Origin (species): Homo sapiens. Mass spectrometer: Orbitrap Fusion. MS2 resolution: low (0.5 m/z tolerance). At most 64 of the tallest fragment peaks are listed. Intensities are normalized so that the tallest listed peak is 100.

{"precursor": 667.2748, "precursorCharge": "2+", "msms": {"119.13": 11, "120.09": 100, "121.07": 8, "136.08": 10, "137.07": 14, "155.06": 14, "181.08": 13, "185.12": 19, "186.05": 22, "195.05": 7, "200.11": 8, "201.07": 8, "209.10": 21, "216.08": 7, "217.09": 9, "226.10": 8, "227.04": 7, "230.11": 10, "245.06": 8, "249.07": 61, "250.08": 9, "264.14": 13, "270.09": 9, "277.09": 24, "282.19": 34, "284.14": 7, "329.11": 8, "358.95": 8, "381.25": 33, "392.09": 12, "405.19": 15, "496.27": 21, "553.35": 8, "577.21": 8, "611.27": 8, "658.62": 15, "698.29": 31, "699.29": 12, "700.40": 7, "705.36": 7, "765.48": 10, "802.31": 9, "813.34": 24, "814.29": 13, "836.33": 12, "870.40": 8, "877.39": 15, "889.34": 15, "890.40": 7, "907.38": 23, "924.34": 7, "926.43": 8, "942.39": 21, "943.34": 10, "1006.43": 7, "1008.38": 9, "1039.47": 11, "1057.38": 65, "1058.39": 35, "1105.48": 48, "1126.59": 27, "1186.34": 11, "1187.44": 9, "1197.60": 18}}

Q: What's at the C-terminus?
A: R = arginine.

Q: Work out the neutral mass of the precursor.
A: Neutral mass = 2 × (m/z − 1.00728) = 1332.535 Da.

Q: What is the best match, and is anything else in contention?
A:
#1 FEDEDSDDVPR(+10), probability 99%

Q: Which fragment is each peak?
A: y_1 = 185.12, y_2 = 282.19, y_3 = 381.25, y_4 = 496.27, y_5 = 611.27, y_6 = 698.29, y_7 = 813.34, y_8 = 942.39, y_9 = 1057.38, y_10 = 1186.34, b_2 = 277.09, b_3 = 392.09, y_2-H2O = 264.14, y_8-H2O = 924.34, b_6-H2O = 705.36, a_2 = 249.07, y_6 M+1 = 699.29, y_7 M+1 = 814.29, y_8 M+1 = 943.34, y_9 M+1 = 1058.39, y_10 M+1 = 1187.44

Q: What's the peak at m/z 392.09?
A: Ion b_3 is the peak at m/z 392.09: the first 3 residues (FED), charge 1+.

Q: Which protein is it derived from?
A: RNA-binding protein 25 (RBM25, P49756), residues 698 to 708.

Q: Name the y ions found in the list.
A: y1, y2, y3, y4, y5, y6, y7, y8, y9 and y10.